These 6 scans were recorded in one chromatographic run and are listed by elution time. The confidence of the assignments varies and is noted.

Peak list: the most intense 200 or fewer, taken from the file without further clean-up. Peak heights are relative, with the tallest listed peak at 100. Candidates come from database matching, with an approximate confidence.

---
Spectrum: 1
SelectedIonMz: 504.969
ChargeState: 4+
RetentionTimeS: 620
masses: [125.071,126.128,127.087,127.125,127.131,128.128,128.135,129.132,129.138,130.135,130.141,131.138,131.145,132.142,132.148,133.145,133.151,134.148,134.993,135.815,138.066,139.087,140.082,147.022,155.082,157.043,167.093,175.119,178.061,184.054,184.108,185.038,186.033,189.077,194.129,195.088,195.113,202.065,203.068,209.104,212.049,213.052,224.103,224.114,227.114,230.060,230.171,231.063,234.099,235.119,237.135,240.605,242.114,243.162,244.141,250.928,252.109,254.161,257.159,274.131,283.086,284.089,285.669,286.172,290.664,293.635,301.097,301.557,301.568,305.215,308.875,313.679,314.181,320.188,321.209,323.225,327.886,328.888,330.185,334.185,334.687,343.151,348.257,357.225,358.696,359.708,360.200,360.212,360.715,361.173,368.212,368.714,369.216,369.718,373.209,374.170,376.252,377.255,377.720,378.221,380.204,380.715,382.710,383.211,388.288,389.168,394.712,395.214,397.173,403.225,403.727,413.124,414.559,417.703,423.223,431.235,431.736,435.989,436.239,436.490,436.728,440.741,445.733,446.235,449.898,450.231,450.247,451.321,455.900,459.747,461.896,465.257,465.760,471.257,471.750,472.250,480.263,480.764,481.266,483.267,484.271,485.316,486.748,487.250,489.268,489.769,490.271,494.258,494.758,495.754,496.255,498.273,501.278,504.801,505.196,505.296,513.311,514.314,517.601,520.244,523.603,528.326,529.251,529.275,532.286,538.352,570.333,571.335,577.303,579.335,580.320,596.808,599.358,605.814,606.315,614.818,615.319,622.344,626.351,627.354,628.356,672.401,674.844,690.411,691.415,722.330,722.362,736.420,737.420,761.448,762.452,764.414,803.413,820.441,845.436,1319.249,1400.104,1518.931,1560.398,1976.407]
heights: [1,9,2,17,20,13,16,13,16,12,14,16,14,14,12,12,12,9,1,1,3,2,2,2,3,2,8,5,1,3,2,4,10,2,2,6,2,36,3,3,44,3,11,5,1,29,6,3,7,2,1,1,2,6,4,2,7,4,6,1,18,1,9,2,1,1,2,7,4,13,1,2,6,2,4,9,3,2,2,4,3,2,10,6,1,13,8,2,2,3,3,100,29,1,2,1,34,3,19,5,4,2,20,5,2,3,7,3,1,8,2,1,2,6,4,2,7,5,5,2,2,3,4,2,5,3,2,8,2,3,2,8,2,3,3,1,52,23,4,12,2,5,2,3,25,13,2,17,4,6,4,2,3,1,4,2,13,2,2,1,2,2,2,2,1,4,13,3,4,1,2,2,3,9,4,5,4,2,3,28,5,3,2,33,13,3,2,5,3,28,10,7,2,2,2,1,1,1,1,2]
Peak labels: y1 +R 175.119, b1 +[TMTpro]-A 376.252, b2 +H 513.311, b2++ 257.159, b3 +G 570.333, b3++ 285.669, b4 +G 627.354, b4++ 314.181, b5 +H 764.414, b5++ 382.710, b6++ +P 431.235, b7++ +G 459.747, y2-H3PO4 244.141, y3-H3PO4 357.225, y7-H3PO4++ 417.703, b8-H3PO4++ 494.258, a1 348.257, a2 485.316, a4 599.358, a5 736.420, int. HGG 252.109, int. HGGH 389.168, whole tag 305.215, tag reporter 126.128, tag reporter 127.125, tag reporter 127.131, tag reporter 128.128, tag reporter 128.135, tag reporter 129.132, tag reporter 129.138, tag reporter 130.135, tag reporter 130.141, tag reporter 131.138, tag reporter 131.145, tag reporter 132.142, tag reporter 132.148, tag reporter 133.145, tag reporter 133.151, tag reporter 134.148, b3++ 13C 286.172, b1 13C 377.255, b5++ 13C 383.211, b8-H3PO4++ 13C 494.758, b2 13C 514.314, b3 13C 571.335, b4 13C 628.356, a5 13C 737.420
Match: [TMTpro]-AHGGHPGS[Phospho]PRGS[Phospho]LS[Phospho]R, probability 0.98
Explained intensity: 34%
Backbone bonds with an ion: 8 of 14
Protein match: Proline-rich transmembrane protein 2 (Prrt2, E9PUL5)
Protein's organism: Mus musculus
Order taken from the database: S8-S14

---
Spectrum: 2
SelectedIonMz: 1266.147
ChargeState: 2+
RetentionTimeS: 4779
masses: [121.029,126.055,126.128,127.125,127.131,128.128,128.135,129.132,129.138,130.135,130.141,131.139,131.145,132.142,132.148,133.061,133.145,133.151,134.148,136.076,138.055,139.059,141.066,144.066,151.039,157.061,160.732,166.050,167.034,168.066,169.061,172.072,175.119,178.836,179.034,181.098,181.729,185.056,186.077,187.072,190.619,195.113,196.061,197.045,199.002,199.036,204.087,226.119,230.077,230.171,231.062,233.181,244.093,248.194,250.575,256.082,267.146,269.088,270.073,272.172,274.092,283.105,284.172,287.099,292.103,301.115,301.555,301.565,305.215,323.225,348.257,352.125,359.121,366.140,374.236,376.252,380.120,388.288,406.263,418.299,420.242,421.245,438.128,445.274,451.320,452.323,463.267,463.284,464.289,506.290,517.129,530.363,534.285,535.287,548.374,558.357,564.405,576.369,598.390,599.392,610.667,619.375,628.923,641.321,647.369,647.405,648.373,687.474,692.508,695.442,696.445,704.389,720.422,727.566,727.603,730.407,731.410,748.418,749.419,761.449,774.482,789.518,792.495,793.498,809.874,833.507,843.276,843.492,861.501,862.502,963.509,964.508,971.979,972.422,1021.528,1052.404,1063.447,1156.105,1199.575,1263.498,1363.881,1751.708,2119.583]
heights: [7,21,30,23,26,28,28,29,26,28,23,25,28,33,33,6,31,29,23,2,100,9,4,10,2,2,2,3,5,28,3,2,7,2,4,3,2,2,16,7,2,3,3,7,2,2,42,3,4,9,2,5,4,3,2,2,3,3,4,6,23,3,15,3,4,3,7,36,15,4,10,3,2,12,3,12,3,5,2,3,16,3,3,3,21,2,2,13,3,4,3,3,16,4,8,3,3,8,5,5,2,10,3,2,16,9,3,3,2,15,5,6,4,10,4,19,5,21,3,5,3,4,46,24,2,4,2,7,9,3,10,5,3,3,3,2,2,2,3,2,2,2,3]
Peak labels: y1 +K[TMTpro] 451.320, y2 +F 598.390, y3 +P 695.442, y4 +P 792.495, b1 +[TMTpro]-A 376.252, b2 +S 463.284, b3 +I 576.369, b4 +A 647.405, b5 +N 761.449, b7 +SD 963.509, y4-H2O 774.482, b2-H2O 445.274, b3-H2O 558.357, a1 348.257, a3 548.374, int. PAG 226.119, whole tag 305.215, tag reporter 126.128, tag reporter 127.125, tag reporter 127.131, tag reporter 128.128, tag reporter 128.135, tag reporter 129.132, tag reporter 129.138, tag reporter 130.135, tag reporter 130.141, tag reporter 131.139, tag reporter 131.145, tag reporter 132.142, tag reporter 132.148, tag reporter 133.145, tag reporter 133.151, tag reporter 134.148, y1 13C 452.323, b2 13C 464.289, y2 13C 599.392, y3 13C 696.445, y4 13C 793.498, b7 13C 964.508
Match: [TMTpro]-ASIANSDGPPAGSQT[Phospho]PPFK[TMTpro] at M+1, probability 0.80 / [TMTpro]-ASIANSDGPPAGS[Phospho]QTPPFK[TMTpro] at M+1, probability 0.15
Protein match: Phosphatase and actin regulator (Phactr2, Q91VK6)
Protein's organism: Mus musculus

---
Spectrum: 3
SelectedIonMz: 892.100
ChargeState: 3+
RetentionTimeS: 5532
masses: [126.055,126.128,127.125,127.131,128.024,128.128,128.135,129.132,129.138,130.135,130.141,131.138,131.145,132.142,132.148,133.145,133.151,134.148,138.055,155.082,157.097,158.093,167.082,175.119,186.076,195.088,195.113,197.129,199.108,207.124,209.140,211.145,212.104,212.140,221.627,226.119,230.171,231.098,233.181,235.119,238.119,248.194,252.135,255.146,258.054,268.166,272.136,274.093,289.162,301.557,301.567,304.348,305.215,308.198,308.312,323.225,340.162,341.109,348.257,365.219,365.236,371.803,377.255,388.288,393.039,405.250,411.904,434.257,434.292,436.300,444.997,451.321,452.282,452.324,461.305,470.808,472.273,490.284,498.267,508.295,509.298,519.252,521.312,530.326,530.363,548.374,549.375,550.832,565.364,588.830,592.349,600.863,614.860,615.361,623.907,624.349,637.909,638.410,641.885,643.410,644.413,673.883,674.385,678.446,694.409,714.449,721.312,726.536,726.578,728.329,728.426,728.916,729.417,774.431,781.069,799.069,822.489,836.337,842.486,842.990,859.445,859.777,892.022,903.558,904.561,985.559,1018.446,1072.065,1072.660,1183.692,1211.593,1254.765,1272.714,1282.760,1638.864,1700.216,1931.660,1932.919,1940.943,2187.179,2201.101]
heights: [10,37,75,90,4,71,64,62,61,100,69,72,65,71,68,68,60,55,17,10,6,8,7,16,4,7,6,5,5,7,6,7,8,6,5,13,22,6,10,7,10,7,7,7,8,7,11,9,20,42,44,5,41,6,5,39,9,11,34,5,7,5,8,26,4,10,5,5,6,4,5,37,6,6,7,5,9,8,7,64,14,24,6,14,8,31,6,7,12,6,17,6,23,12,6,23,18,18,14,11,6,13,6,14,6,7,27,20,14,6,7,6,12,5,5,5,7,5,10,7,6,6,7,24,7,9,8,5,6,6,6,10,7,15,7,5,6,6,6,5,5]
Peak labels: y1 +R 175.119, y2 +N 289.162, y4 +TE 519.252, y6 +SD 721.312, y7 +D 836.337, b7++ 550.832, b8++ +Q 614.860, b10++ +VE 728.916, y1-NH3 158.093, y2-NH3 272.136, y9-H3PO4 1018.446, whole tag 305.215, tag reporter 126.128, tag reporter 127.125, tag reporter 127.131, tag reporter 128.128, tag reporter 128.135, tag reporter 129.132, tag reporter 129.138, tag reporter 130.135, tag reporter 130.141, tag reporter 131.138, tag reporter 131.145, tag reporter 132.142, tag reporter 132.148, tag reporter 133.145, tag reporter 133.151, tag reporter 134.148, b8++ 13C 615.361, b10++ 13C 729.417
Match: [TMTpro]-WRPSIGVQVETIS[Phospho]DSDTENR at M+1, probability 0.75 / [TMTpro]-WRPSIGVQVET[Phospho]ISDSDTENR at M+1, probability 0.10
Protein match: Disks large-associated protein 3 (Dlgap3, Q6PFD5)
Protein's organism: Mus musculus

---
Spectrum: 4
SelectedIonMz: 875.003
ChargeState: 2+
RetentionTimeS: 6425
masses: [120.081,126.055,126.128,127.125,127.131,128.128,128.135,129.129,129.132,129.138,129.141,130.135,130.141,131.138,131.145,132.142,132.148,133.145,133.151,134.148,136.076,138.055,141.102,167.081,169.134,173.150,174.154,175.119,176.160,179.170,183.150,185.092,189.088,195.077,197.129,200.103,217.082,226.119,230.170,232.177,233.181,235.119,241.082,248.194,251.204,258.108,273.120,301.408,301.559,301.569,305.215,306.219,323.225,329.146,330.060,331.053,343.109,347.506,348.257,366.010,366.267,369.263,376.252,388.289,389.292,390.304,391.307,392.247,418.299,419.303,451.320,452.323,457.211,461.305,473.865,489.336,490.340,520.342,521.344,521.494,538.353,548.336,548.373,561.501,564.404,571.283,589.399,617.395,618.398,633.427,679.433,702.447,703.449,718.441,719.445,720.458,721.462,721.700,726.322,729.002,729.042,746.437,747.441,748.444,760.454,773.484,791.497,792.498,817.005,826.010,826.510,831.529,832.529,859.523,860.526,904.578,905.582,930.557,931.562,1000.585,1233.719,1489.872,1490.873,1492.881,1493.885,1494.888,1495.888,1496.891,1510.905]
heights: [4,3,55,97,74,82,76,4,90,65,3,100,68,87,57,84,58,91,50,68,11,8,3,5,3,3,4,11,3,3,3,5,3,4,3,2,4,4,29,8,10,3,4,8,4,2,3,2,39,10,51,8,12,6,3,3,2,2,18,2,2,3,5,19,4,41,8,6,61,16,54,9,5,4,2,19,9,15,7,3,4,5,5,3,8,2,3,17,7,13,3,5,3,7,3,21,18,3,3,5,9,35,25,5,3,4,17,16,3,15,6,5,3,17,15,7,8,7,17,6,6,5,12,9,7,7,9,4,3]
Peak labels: y1 +K[TMTpro] 451.320, b1 +[TMTpro]-I 418.299, b2 +A 489.336, b3 +Q 617.395, b4 +E 746.437, b5 +I 859.523, b6 +A 930.557, y2-H3PO4 520.342, y3-H3PO4 633.427, y4-H3PO4 720.458, y5-H3PO4 791.497, y6-H3PO4 904.578, a1 390.304, a3 589.399, a4 718.441, a5 831.529, int. AQE 329.146, whole tag 305.215, tag reporter 126.128, tag reporter 127.125, tag reporter 127.131, tag reporter 128.128, tag reporter 128.135, tag reporter 129.129, tag reporter 129.132, tag reporter 129.138, tag reporter 129.141, tag reporter 130.135, tag reporter 130.141, tag reporter 131.138, tag reporter 131.145, tag reporter 132.142, tag reporter 132.148, tag reporter 133.145, tag reporter 133.151, tag reporter 134.148, whole tag 13C 306.219, a1 13C 391.307, b1 13C 419.303, y1 13C 452.323, b2 13C 490.340, y2-H3PO4 13C 521.344, b3 13C 618.398, a4 13C 719.445, y4-H3PO4 13C 721.462, b4 13C 747.441, b4 13C2 748.444, y5-H3PO4 13C 792.498, a5 13C 832.529, b5 13C 860.526, y6-H3PO4 13C 905.582, b6 13C 931.562
Match: [TMTpro]-IAQEIASLS[Phospho]K[TMTpro] at M+1, probability 0.70 / [TMTpro]-IAQEIAS[Phospho]LSK[TMTpro] at M+1, probability 0.25
Protein match: RalA-binding protein 1 (Ralbp1, Q62172)
Protein's organism: Mus musculus

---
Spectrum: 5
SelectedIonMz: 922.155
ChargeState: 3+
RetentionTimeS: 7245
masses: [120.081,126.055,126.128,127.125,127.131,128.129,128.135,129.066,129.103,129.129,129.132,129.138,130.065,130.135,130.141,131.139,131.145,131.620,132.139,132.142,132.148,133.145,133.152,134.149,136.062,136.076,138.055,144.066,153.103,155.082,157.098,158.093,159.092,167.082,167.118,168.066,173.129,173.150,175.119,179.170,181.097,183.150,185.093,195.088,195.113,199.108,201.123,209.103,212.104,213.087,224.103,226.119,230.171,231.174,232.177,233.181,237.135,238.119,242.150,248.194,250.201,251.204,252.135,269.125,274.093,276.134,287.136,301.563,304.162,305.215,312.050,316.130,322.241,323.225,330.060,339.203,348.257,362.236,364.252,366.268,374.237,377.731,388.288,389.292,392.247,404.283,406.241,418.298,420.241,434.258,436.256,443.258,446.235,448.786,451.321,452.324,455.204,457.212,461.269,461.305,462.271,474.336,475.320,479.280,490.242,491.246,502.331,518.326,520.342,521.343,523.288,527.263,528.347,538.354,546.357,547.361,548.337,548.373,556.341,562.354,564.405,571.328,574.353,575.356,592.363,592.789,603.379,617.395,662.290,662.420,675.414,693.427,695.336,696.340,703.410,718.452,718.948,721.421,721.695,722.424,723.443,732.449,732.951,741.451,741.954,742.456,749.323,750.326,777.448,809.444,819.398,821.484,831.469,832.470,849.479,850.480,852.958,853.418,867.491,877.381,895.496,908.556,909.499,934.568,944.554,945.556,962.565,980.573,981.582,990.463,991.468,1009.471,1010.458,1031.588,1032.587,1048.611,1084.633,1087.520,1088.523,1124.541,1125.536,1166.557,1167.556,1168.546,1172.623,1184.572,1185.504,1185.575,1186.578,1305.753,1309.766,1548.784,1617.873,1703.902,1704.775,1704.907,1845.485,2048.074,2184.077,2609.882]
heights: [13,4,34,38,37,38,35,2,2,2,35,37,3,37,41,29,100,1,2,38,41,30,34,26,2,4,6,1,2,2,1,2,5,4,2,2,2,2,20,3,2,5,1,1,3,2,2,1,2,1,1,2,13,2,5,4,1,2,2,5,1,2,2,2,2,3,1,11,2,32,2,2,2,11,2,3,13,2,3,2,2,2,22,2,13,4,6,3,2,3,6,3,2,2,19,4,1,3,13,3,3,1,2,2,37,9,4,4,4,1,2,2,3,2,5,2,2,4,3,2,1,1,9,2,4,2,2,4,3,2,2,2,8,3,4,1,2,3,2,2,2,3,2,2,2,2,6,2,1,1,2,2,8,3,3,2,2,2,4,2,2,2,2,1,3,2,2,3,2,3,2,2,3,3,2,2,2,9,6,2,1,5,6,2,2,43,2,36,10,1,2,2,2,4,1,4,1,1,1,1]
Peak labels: y1 +R 175.119, y2 +E 304.162, y3 +W 490.242, y5 +GD 662.290, y6 +S 749.323, y7 +Q 877.381, y8 +L 990.463, y9 +P 1087.520, y10 +P 1184.572, y10++ 592.789, b1 +[TMTpro]-S 392.247, b2 +S 479.280, b3 +I 592.363, b5 +FQ 867.491, b6 +I 980.573, y1-NH3 158.093, y2-NH3 287.136, y10-H2O 1166.557, b2-H2O 461.269, b3-H2O 574.353, b4-H2O 721.421, b5-H2O 849.479, b6-H2O 962.565, b8-H3PO4++ 741.451, a1 364.252, int. PLQ 339.203, int. PPLQ 436.256, int. PPLQS 523.288, immonium F 120.081, immonium W 159.092, whole tag 305.215, tag reporter 126.128, tag reporter 127.125, tag reporter 127.131, tag reporter 128.129, tag reporter 128.135, tag reporter 129.129, tag reporter 129.132, tag reporter 129.138, tag reporter 130.135, tag reporter 130.141, tag reporter 131.139, tag reporter 131.145, tag reporter 132.139, tag reporter 132.142, tag reporter 132.148, tag reporter 133.145, tag reporter 133.152, tag reporter 134.149, b2-H2O 13C 462.271, y3 13C 491.246, b3-H2O 13C 575.356, b4-H2O 13C 722.424, b8-H3PO4++ 13C 741.954, b8-H3PO4++ 13C2 742.456, y6 13C 750.326, b5-H2O 13C 850.480, b6 13C 981.582, y8 13C 991.468, y9 13C 1088.523, y10-H2O 13C 1167.556, y10 13C 1185.575, y10 13C2 1186.578
Match: [TMTpro]-SSIFQIS[Phospho]K[TMTpro]PPLQSGDWER at M+1, probability 0.95
Explained intensity: 71%
Backbone bonds with an ion: 14 of 17
Protein match: Regulator of G-protein signaling 7-binding protein (Rgs7bp, Q8BQP9)
Protein's organism: Mus musculus
Order taken from the database: F4-Q5, S7-K8, G14-D15

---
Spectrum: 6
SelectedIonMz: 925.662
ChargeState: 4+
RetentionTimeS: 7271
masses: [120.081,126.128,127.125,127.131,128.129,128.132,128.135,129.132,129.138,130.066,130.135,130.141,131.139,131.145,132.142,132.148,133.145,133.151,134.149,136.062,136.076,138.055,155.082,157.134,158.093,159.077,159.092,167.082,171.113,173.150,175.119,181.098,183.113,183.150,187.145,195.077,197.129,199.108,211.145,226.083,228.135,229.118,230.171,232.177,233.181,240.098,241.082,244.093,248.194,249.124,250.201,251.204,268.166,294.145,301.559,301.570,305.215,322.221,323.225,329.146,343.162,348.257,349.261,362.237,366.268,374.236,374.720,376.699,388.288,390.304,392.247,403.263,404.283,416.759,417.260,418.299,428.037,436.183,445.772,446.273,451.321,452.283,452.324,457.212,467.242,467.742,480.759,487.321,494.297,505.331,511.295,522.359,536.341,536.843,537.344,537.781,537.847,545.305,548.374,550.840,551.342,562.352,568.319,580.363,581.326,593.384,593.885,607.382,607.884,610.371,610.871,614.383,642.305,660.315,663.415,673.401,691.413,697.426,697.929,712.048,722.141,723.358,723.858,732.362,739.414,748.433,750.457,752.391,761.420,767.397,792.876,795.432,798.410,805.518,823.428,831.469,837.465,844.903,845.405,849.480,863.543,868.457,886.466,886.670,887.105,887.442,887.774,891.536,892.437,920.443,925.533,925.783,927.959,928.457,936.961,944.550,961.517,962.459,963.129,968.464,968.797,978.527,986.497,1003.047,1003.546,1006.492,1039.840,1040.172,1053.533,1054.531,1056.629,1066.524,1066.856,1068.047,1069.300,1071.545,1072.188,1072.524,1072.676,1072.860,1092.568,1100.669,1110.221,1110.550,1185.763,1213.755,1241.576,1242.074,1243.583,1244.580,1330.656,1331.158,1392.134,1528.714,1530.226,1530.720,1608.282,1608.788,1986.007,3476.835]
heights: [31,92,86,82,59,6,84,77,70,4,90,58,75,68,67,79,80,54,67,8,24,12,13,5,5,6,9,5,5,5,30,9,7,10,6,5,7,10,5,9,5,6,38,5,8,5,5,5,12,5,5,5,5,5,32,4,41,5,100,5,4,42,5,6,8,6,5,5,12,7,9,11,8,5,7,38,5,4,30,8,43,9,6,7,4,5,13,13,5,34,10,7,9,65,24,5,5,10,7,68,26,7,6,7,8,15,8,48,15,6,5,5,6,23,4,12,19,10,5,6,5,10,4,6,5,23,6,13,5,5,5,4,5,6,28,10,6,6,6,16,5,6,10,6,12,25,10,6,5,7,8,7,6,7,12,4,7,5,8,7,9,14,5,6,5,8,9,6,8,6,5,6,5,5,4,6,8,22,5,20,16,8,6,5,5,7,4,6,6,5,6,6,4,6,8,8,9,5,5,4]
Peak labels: y1 +R 175.119, y5 660.315, b1 +[TMTpro]-L 418.299, b2 +S 505.331, b3 +W 691.413, b4 +G 748.433, b5 +T 849.480, b6 +E 978.527, b7 +N 1092.568, b19++ 1243.583, y1-NH3 158.093, y5-H2O 642.305, y13-H3PO4++ 732.362, b2-H2O 487.321, b3-H2O 673.401, b5-H2O 831.469, a1 390.304, a3 663.415, immonium W 159.092, whole tag 305.215, tag reporter 126.128, tag reporter 127.125, tag reporter 127.131, tag reporter 128.129, tag reporter 128.132, tag reporter 128.135, tag reporter 129.132, tag reporter 129.138, tag reporter 130.135, tag reporter 130.141, tag reporter 131.139, tag reporter 131.145, tag reporter 132.142, tag reporter 132.148, tag reporter 133.145, tag reporter 133.151, tag reporter 134.149
Match: [TMTpro]-LSWGTENLDNVALSS[Phospho]S[Phospho]PIHSGRSS[Phospho]PC[Carbamidomethyl]LDR, probability 0.20 / [TMTpro]-LSWGTENLDNVALS[Phospho]SS[Phospho]PIHSGRSS[Phospho]PC[Carbamidomethyl]LDR, probability 0.20 / [TMTpro]-LSWGTENLDNVALSS[Phospho]S[Phospho]PIHS[Phospho]GRSSPC[Carbamidomethyl]LDR, probability 0.10 / [TMTpro]-LSWGTENLDNVALS[Phospho]SS[Phospho]PIHS[Phospho]GRSSPC[Carbamidomethyl]LDR, probability 0.05

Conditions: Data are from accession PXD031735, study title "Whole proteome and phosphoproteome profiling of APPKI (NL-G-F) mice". Sample origin: Mus musculus. Sample details: material: brain. Digested with trypsin. Mass spectrometer: Q Exactive HF. Fragmentation method: HCD.